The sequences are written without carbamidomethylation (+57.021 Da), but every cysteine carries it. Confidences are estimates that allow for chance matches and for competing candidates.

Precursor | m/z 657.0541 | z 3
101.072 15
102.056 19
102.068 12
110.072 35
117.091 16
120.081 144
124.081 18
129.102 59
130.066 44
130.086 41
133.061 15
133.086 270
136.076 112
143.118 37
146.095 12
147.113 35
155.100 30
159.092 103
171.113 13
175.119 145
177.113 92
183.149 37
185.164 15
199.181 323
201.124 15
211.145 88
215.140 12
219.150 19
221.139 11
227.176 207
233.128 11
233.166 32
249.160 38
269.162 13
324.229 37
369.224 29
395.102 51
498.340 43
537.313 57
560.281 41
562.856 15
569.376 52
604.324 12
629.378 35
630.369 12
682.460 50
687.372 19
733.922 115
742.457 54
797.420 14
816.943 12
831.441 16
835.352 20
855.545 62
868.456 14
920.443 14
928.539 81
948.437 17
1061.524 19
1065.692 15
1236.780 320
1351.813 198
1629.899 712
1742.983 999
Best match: LLIYDDIGRDIIAPLLR, probability 99%
Modified residues: none; Precursor error: -0.2 ppm; Explained intensity: 68%; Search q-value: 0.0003; Source protein: Sec1 family transport protein, putative (Tb09.160.0680, Q38FX1); Residues: 52-68; Species: Trypanosoma brucei; Observed mass: 1968.140 Da; Residues the ladder does not order: I7-I11, P14-L16
Annotated peaks:
1742.983 y15
1629.899 y14
199.181 a2
1236.780 y11
227.176 b2
1351.813 y12
175.119 y1
733.922 y13++
136.076 Y immonium
211.145 internal PL
928.539 y16++
569.376 y5
682.460 y6
498.340 y4
143.118 internal IG-CO
183.149 internal PL-CO
324.229 internal PLL
171.113 internal IG

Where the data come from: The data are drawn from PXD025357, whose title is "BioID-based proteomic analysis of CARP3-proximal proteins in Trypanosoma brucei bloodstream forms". Sample organism: Trypanosoma brucei. Recorded for this sample: material: cells; time: bloodstream form. The digest was prepared with trypsin. Measurements were performed with Q Exactive as the instrument. Where isotope peaks gave a fragment's charge, it was converted to its singly charged m/z.